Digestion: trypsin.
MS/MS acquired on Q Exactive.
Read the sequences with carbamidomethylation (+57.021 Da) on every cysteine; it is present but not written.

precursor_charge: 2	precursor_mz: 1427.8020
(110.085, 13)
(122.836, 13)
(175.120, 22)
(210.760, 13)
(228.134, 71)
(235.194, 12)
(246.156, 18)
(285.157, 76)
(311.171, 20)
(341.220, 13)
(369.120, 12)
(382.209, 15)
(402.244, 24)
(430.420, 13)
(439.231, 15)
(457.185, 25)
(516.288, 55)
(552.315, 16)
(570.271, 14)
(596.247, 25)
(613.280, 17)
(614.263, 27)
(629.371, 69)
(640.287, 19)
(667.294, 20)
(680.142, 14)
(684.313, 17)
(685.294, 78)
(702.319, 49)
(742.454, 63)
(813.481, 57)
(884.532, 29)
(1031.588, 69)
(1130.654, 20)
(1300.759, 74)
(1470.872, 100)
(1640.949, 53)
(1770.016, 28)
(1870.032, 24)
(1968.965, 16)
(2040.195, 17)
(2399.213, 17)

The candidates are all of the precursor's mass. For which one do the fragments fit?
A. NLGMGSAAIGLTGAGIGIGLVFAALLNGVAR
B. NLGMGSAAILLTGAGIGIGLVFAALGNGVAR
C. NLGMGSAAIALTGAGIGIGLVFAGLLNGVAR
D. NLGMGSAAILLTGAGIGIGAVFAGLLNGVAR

A
Count of matched b and y ions: 16 for A, 8 for B, 10 for C and 10 for D.

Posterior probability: 0.99
Peak labels: {"y15": 1470.872, "b8-NH3": 685.294, "b3": 285.157, "y13": 1300.759, "b2": 228.134, "y10": 1031.588, "y6": 629.371, "y7": 742.454, "y8": 813.481, "y5": 516.288, "b8": 702.319, "y9": 884.532, "b7-NH3": 614.263, "y4": 402.244, "y1": 175.120, "y11": 1130.654, "y2": 246.156, "b8-H2O": 684.313, "b7-H2O": 613.280, "y22": 2040.195, "LLN internal": 341.220}